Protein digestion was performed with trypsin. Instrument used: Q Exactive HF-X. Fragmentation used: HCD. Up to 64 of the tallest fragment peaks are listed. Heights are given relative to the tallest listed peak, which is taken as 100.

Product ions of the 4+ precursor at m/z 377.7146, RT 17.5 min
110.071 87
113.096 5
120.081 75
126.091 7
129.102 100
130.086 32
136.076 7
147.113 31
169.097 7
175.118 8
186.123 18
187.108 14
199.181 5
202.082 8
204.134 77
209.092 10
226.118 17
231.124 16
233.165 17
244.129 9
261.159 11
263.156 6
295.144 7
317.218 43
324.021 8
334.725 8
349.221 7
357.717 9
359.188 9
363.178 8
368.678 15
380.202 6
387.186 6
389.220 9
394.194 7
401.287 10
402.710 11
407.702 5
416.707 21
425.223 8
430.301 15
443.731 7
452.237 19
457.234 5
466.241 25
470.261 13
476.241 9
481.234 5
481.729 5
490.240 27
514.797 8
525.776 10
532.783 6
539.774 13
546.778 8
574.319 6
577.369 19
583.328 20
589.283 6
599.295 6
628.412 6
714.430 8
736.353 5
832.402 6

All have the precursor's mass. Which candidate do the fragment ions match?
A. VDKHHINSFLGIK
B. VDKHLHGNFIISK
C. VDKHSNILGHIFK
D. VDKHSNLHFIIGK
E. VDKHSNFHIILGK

Select D (VDKHSNLHFIIGK).

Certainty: almost certain, 99%
Assignments:
* 110.07 = H immonium
* 120.08 = F immonium
* 129.10 = y1-H2O
* 130.09 = y1-NH3
* 147.11 = y1
* 186.12 = y2-H2O
* 187.11 = a2
* 202.08 = int SN
* 204.13 = y2
* 233.17 = int FI-CO
* 244.13 = int DK
* 261.16 = int FI
* 317.22 = y3
* 357.72 = y6++
* 389.22 = y10+++
* 430.30 = y4
* 457.23 = b8-H2O++
* 466.24 = b8++
* 470.26 = y12+++
* 514.80 = y9++
* 539.77 = b9++
* 574.32 = y10-H2O++
* 577.37 = y5
* 583.33 = y10++
* 714.43 = y6